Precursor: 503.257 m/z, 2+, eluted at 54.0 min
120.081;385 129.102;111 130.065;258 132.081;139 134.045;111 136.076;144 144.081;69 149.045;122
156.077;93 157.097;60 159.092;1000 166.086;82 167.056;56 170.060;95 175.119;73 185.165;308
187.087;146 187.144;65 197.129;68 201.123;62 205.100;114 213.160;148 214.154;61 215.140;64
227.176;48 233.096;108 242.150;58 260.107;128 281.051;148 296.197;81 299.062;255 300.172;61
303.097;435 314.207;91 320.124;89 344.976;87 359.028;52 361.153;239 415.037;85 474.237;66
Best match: not identified
Precursor neutral mass: 1004.499 Da

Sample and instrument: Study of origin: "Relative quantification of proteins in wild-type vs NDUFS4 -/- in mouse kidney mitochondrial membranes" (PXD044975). This one is from Mus musculus. Sample details: material: kidney mitochondrial membranes; genotype: Ndufs4 knockout (-/-); health: Leigh syndrome model; time: age 4-5 weeks. The digest was prepared with trypsin. Instrument and fragmentation method: Q Exactive HF, HCD.